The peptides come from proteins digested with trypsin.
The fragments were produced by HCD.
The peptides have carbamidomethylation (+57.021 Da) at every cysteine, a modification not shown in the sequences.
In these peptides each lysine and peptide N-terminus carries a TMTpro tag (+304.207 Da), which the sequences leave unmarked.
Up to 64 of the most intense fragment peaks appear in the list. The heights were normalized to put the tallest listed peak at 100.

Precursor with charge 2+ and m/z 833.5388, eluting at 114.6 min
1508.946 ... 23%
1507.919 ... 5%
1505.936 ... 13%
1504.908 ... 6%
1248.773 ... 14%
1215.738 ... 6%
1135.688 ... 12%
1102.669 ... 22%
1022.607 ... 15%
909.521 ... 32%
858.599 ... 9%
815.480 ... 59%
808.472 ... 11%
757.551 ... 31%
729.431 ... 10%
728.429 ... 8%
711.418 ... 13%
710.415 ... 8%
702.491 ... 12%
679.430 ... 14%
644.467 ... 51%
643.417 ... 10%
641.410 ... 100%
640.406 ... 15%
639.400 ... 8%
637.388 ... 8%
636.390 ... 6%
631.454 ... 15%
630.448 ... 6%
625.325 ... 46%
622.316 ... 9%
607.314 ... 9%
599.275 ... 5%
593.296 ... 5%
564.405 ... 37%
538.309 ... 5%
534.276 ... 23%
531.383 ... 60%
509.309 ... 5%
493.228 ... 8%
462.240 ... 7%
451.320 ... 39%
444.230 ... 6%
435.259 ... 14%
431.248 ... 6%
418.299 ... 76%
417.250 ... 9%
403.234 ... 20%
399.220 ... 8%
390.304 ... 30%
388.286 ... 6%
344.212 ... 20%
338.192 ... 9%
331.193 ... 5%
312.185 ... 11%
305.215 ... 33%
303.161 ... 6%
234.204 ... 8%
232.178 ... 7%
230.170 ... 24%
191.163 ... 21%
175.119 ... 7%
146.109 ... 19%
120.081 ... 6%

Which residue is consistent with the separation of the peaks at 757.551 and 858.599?
The peaks are 101.048 apart, matching threonine (T) with residue mass 101.048.

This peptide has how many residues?
Length: 9 residues.

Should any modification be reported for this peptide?
No, none to report.

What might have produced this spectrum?
1. ILLITEDLK (0.99)

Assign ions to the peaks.
418.299 -> b(1), 531.383 -> b(2), 644.467 -> b(3), 451.320 -> y(1), 564.405 -> y(2), 305.215 -> tag ion, 909.521 -> y(5), 757.551 -> b(4), 390.304 -> a(1), 1102.669 -> b(7), 1022.607 -> y(6), 679.430 -> y(3), 1248.773 -> y(8), 1135.688 -> y(7), 808.472 -> y(4), 858.599 -> b(5)

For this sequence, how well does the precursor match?
A theoretical m/z of 833.5360 puts the error at +3.4 ppm.

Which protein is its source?
Peptidyl-prolyl cis-trans isomerase D (PPID, Q08752, Homo sapiens), residues 219 to 227.

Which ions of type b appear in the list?
b1, b2, b3, b4, b5 and b7.

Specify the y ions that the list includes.
y1, y2, y3, y4, y5, y6, y7 and y8.